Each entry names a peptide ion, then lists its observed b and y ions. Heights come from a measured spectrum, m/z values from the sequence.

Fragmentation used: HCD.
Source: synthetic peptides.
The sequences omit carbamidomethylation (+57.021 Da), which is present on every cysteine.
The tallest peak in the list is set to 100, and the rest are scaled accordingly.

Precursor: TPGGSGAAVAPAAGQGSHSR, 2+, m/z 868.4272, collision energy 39
175.119(9%) = y1;199.108(12%) = b2;256.129(7%) = b3;262.151(7%) = y2;
313.151(8%) = b4;399.210(21%) = y3;400.183(4%) = b5;457.204(3%) = b6;
484.239(6%) = y10++;486.242(4%) = y4;519.757(1%) = y11++;528.241(10%) = b7;
543.263(8%) = y5;569.292(6%) = y12++;599.278(13%) = b8;640.329(2%) = y14++;
671.322(4%) = y6;698.347(4%) = b9;728.343(13%) = y7;799.381(10%) = y8;
870.418(7%) = y9;967.470(100%) = y10;1038.508(69%) = y11;1137.576(29%) = y12;
1208.613(26%) = y13;1279.650(8%) = y14;1336.672(11%) = y15;1337.644(5%) = b17;
1423.704(6%) = y16;1480.725(4%) = y17;1537.747(12%) = y18

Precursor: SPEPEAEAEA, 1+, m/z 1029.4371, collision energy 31
185.092(17%) = b2;219.098(8%) = y2;314.135(47%) = b3;411.187(7%) = b4;
540.230(37%) = b5;611.267(50%) = b6;619.257(6%) = y6;716.310(100%) = y7;
740.310(62%) = b7;811.347(29%) = b8;940.389(27%) = b9

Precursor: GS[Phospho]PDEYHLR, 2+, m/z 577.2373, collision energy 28
175.119(16%) = y1;225.027(2%) = b2;288.203(17%) = y2;359.188(1%) = y5++;
416.701(2%) = y6++;425.262(24%) = y3;465.227(100%) = y7++;588.325(33%) = y4;
717.368(27%) = y5;832.395(47%) = y6;866.272(1%) = b7;929.448(10%) = y7;
979.356(1%) = b8

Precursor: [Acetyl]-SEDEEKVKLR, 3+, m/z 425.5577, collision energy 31
130.050(36%) = b1;175.119(19%) = y1;208.653(2%) = y3++;258.187(3%) = y4++;
259.092(4%) = b2;288.203(21%) = y2;322.234(17%) = y5++;374.119(8%) = b3;
386.756(23%) = y6++;416.298(48%) = y3;451.277(25%) = y7++;503.162(2%) = b4;
508.790(100%) = y8++;515.366(47%) = y4;573.312(67%) = y9++;643.461(21%) = y5;
772.504(10%) = y6;901.547(3%) = y7

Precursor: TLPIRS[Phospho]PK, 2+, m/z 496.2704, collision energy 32
147.113(7%) = y1;215.139(21%) = b2;244.166(28%) = y2;312.192(1%) = b3;
340.678(2%) = y5++;389.205(100%) = y6++;411.164(2%) = y3;445.747(4%) = y7++;
567.265(5%) = y4;748.375(2%) = b6;777.402(63%) = y6

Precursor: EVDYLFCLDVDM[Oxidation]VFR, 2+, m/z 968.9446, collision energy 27
175.119(8%) = y1;229.118(4%) = b2;322.187(12%) = y2;344.145(26%) = b3;
421.256(3%) = y3;507.209(21%) = b4;568.291(5%) = y4;620.293(16%) = b5;
659.302(5%) = y10++;683.318(16%) = y5;715.844(3%) = y11++;767.361(3%) = b6;
782.387(16%) = y6;897.413(38%) = y7;1010.498(28%) = y8;1170.528(71%) = y9;
1254.571(5%) = b10;1317.597(100%) = y10;1430.681(32%) = y11;1593.744(8%) = y12

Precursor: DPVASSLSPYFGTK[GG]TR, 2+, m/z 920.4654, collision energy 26
175.119(2%) = y1;213.087(5%) = b2;276.167(2%) = y2;312.155(22%) = b3;
383.193(26%) = b4;470.225(16%) = b5;518.305(3%) = y3;542.283(3%) = y8++;
557.257(7%) = b6;585.799(1%) = y9++;619.352(2%) = y4;642.341(5%) = y10++;
670.341(14%) = b7;676.374(11%) = y5;729.373(4%) = y12++;757.373(29%) = b8;
764.891(6%) = y13++;814.426(2%) = y14++;823.442(7%) = y6;854.425(3%) = b9;
862.952(15%) = y15++;986.505(4%) = y7;1017.489(2%) = b10;1083.558(100%) = y8;
1164.557(3%) = b11;1170.590(74%) = y9;1283.674(19%) = y10;1370.706(19%) = y11;
1457.738(25%) = y12;1528.775(14%) = y13;1627.844(2%) = y14

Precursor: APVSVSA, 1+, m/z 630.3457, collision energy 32
169.097(98%) = b2;177.087(44%) = y2;268.166(83%) = b3;276.155(3%) = y3;
355.198(100%) = b4;363.187(11%) = y4;454.266(44%) = b5;541.298(25%) = b6;
559.309(22%) = y6

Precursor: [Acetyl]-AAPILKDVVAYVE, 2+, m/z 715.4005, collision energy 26
148.060(17%) = y1;185.092(3%) = b2;247.129(85%) = y2;282.145(4%) = b3;
395.229(12%) = b4;410.192(18%) = y3;425.755(6%) = b8++;475.289(55%) = b9++;
481.229(9%) = y4;508.313(12%) = b5;510.808(100%) = b10++;580.298(3%) = y5;
592.340(32%) = b11++;623.358(7%) = y11++;641.874(7%) = b12++;751.435(3%) = b7;
850.503(17%) = b8;922.488(3%) = y8;949.572(23%) = b9;1020.609(83%) = b10;
1035.572(3%) = y9;1183.672(49%) = b11;1245.709(2%) = y11;1282.741(3%) = b12

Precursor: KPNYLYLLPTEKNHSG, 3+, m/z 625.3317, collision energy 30
163.071(7%) = y2;226.155(3%) = b2;271.638(2%) = y5++;300.130(4%) = y3;
386.683(2%) = y7++;390.208(5%) = b6++;414.173(6%) = y4;435.209(94%) = y8++;
446.750(5%) = b7++;491.751(9%) = y9++;503.261(2%) = b4;542.268(7%) = y5;
616.345(16%) = b5;671.311(8%) = y6;772.358(16%) = y7;779.409(52%) = b6;
787.932(1%) = b13++;824.920(1%) = y14++;856.462(4%) = b14++;869.411(100%) = y8;
873.446(5%) = y15++;892.493(85%) = b7;982.495(6%) = y9;1005.577(33%) = b8;
1095.579(2%) = y10

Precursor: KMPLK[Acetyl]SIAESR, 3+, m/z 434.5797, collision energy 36
175.119(22%) = y1;260.143(6%) = b2;262.151(60%) = y2;320.696(1%) = b5++;
364.212(1%) = b6++;391.194(22%) = y3;462.231(100%) = y4;470.280(5%) = b4;
575.315(21%) = y5;640.385(4%) = b5;662.347(49%) = y6;727.417(6%) = b6;
832.452(4%) = y7;945.536(3%) = y8

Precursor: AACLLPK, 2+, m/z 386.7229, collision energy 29
143.081(23%) = b2;147.113(11%) = y1;244.166(100%) = y2;303.112(14%) = b3;
315.686(9%) = y5++;351.204(3%) = y6++;357.250(17%) = y3;416.196(3%) = b4;
470.334(14%) = y4;630.364(38%) = y5;701.401(16%) = y6

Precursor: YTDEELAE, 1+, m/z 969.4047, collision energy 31
148.060(15%) = y1;219.098(27%) = y2;265.118(57%) = b2;332.182(9%) = y3;
380.145(76%) = b3;461.224(3%) = y4;509.188(79%) = b4;638.230(100%) = b5;
751.314(33%) = b6;822.352(10%) = b7